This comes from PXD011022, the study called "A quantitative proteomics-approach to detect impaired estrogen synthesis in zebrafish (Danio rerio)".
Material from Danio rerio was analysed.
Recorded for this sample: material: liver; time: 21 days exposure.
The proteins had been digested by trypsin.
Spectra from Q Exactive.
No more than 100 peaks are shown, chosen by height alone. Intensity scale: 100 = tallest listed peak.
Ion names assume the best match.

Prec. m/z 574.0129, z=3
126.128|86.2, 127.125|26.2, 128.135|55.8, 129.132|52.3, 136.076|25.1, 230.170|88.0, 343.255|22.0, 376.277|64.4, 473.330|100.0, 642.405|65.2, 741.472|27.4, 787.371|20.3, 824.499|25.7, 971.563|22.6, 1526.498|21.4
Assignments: y1 at 376.28, y2 at 473.33, b1 at 343.26, b4 at 642.41, b5 at 741.47, b7 at 971.56, immonium Y at 136.08, cleaved tag at 230.17, reporter at 126.13, reporter at 127.13, reporter at 128.14, reporter at 129.13
Top hit: [+229.1629]-ILEGVTEIYPK[+229.1629], high
Modified residues: a TMT 6/10/11-plex tag on the N-terminus and a TMT 6/10/11-plex tag on K11
Mass error: -3.2 ppm
Bonds covered: 6 of 10
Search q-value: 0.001
Protein match: All-trans-retinol 13,14-reductase (retsat.1, A0JMQ8)
Residues: 492-502
Taxon: Danio rerio
Specificity: one end was not made by the enzyme
Order taken from the database: L2-G4, T6-E7, I8-Y9